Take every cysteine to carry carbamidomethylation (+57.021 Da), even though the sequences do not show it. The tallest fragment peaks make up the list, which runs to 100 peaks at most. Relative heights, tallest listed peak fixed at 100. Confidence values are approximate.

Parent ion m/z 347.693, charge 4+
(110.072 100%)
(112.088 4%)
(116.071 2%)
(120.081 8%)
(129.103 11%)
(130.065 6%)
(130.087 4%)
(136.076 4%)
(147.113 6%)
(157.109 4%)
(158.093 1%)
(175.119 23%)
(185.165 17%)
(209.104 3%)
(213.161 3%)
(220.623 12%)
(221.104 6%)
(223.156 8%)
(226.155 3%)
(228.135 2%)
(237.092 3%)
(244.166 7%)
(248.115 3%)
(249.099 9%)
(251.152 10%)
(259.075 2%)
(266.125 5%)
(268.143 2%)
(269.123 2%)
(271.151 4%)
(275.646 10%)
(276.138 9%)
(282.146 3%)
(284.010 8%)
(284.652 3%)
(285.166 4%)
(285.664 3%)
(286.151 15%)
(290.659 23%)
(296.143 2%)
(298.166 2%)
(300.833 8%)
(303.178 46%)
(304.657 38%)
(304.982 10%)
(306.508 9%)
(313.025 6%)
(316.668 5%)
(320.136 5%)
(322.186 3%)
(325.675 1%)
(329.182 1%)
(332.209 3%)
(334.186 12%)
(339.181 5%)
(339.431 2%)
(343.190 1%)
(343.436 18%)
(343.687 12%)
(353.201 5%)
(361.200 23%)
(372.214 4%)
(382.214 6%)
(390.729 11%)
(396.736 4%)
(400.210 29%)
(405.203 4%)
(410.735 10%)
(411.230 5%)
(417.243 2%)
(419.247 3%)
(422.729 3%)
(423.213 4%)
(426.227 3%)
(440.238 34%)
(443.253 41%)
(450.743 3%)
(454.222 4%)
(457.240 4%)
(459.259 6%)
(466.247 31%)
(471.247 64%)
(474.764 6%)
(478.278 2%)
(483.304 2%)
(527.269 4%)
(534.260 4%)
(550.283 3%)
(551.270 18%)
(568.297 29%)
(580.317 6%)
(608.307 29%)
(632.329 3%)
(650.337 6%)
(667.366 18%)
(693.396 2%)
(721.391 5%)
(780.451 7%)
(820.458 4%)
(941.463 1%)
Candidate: RWGAHLVQHQR
Conf.: almost certain
Elemental formula: C61H94N24O14 | Calculated monoisotopic mass: 1386.7381 Da | Source protein: Zinc finger protein 232 (ZNF232, Q9UNY5) | Species: Homo sapiens | Neutral mass: 1386.743 Da | Order not shown by the fragments: R1-W2
Ions assigned: [(175.119, "y1"), (303.178, "y2"), (440.238, "y3"), (220.623, "y3++"), (568.297, "y4"), (284.652, "y4++"), (667.366, "y5"), (334.186, "y5++"), (780.451, "y6"), (390.729, "y6++"), (459.259, "y7++"), (306.508, "y7+++"), (343.190, "b2"), (400.210, "b3"), (471.247, "b4"), (608.307, "b5"), (304.657, "b5++"), (721.391, "b6"), (361.200, "b6++"), (820.458, "b7"), (410.735, "b7++"), (474.764, "b8++"), (157.109, "y1-H2O"), (158.093, "y1-NH3"), (285.166, "y2-H2O"), (286.151, "y2-NH3"), (423.213, "y3-NH3"), (550.283, "y4-H2O"), (551.270, "y4-NH3"), (276.138, "y4-NH3++"), (650.337, "y5-NH3"), (325.675, "y5-NH3++"), (382.214, "y6-NH3++"), (450.743, "y7-NH3++"), (454.222, "b4-NH3"), (296.143, "b5-NH3++"), (466.247, "b8-NH3++"), (372.214, "a3"), (443.253, "a4"), (693.396, "a6"), (343.436, "precursor-NH3++++"), (185.165, "internal-LV-CO"), (209.104, "internal-AH"), (213.161, "internal-LV"), (223.156, "internal-HL-CO"), (228.135, "internal-VQ"), (251.152, "internal-HL"), (266.125, "internal-QH"), (322.186, "internal-AHL"), (478.278, "internal-HLVQ"), (110.072, "H immonium"), (112.088, "R-NH3 immonium"), (343.687, "precursor-NH3++++ M+1")]

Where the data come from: The analysed material came from Homo sapiens. Fragmentation used: HCD.